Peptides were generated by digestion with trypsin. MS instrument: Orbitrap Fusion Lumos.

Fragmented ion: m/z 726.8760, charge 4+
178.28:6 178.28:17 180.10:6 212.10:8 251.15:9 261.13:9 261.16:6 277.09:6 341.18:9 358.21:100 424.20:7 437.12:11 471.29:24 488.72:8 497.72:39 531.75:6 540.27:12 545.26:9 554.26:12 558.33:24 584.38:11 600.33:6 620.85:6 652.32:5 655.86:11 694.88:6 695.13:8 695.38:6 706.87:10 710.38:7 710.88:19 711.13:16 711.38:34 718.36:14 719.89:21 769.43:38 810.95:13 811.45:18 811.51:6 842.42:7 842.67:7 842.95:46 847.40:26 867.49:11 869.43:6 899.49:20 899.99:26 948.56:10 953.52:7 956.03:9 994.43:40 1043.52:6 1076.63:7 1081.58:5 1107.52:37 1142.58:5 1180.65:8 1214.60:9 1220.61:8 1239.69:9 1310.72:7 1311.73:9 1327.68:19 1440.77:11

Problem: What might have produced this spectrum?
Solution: KGTGTLC[Carbamidomethyl]EM[Oxidation]LLM[Oxidation]VQAYQHNILLPNK (0.99)

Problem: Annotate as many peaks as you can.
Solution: 358.21 y3+, 842.95 y14++, 994.43 b9+, 497.72 b9++, 769.43 y13++, 1107.52 b10+, 711.38 y12-NH3++, 847.40 b8+, 899.99 y15++ iso1, 471.29 y4+, 558.33 b6+, 719.89 y12++, 899.49 y15++, 710.88 parent-CH4SO++++, 811.45 y14-CH4SO++ iso1, 711.13 parent-CH4SO++++ iso1, 718.36 b7+, 810.95 y14-CH4SO++, 554.26 b10++, 655.86 y11++, 584.38 y5+, 437.12 C[Carbamidomethyl]EM[Oxidation] internal, 867.49 y15-CH4SO++, 948.56 y8+, 261.13 M[Oxidation]L internal, 341.18 y3-NH3+, 1239.69 y10+, 956.03 y16++, 545.26 b10-H2O++, 1311.73 y11+ iso1, 488.72 b9-H2O++, 212.10 PN internal, 1220.61 b11+, 424.20 b8++, 1310.72 y11+, 1076.63 y9+, 277.09 EM[Oxidation] internal, 261.16 y2+, 811.51 y7+, 1043.52 b10-CH4SO+

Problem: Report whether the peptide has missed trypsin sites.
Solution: 1 missed: after K1.